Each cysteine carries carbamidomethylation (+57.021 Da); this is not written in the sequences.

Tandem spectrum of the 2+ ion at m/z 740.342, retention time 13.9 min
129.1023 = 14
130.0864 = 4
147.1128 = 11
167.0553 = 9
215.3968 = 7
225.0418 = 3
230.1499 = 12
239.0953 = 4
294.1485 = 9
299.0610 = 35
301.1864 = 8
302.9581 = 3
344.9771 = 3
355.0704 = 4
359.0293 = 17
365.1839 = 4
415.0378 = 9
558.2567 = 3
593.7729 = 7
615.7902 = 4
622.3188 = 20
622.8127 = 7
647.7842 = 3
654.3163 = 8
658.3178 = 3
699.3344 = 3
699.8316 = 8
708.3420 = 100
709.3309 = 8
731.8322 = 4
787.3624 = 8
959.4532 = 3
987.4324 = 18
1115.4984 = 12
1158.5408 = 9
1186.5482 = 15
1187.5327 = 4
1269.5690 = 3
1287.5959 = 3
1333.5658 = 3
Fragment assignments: 147.1128 [y1], 294.1485 [y2], 365.1839 [y3], 654.3163 [y11^2+], 658.3178 [b6], 787.3624 [b7], 987.4324 [b9], 1115.4984 [b10], 558.2567 [b10^2+], 1186.5482 [b11], 593.7729 [b11^2+], 1333.5658 [b12], 129.1023 [y1-H2O], 130.0864 [y1-NH3], 230.1499 [y2-CH4SO], 301.1864 [y3-CH4SO], 622.3188 [y11-CH4SO^2+], 1269.5690 [b12-CH4SO], 1158.5408 [a11], 708.3420 [prec-CH4SO^2+], 731.8322 [prec-NH3^2+]
Sequences that fit:
* GDITRDEAEQAM[Oxidation]K - 99%
Cleavages seen: 7 of 12 | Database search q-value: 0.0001 | Source protein: 2-oxoglutarate dehydrogenase, E1 component (SucA) (sucA, Q0RD67) | Taxon: Frankia alni | Order taken from the database: G1-D2, I3-D6, A8-E9

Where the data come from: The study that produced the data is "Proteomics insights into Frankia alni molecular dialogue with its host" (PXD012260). Species: Frankia alni ACN14a. The sample: strain: ACN14a. The digesting enzyme was trypsin. Mass spectrometer used: Q Exactive.